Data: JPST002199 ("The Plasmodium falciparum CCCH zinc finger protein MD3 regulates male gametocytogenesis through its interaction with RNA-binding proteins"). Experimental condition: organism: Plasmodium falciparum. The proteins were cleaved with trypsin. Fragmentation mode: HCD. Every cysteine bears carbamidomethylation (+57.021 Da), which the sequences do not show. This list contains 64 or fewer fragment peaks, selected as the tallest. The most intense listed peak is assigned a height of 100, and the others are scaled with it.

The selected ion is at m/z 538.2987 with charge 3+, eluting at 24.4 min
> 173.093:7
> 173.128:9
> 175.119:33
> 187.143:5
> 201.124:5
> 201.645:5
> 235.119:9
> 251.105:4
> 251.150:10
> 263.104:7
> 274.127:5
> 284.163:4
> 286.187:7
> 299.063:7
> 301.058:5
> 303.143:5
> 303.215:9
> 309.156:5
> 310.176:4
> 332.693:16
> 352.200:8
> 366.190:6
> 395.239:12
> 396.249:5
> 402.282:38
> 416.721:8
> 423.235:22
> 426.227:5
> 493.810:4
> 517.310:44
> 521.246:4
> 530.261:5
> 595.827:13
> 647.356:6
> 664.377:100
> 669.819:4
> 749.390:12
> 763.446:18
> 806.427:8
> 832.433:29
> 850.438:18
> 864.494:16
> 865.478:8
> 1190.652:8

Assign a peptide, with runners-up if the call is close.
1) ATLHPTQTVFDVKR, probability 99%

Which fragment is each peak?
y_1 at 175.12, y_2 at 303.22, y_3 at 402.28, y_3^2+ at 201.65, y_4 at 517.31, y_5 at 664.38, y_5^2+ at 332.69, y_6 at 763.45, y_7 at 864.49, y_10 at 1190.65, y_10^2+ at 595.83, b_2 at 173.09, b_4 at 423.24, b_7 at 749.39, b_8 at 850.44, y_2-NH3 at 286.19, y_5-NH3 at 647.36, b_8-H2O at 832.43, b_8-H2O^2+ at 416.72, a_4 at 395.24, int TV-CO at 173.13, int TV at 201.12, int HP at 235.12, int LH at 251.15, int FD at 263.10, int TLH at 352.20

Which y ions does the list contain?
y1, y2, y3, y4, y5, y6, y7 and y10.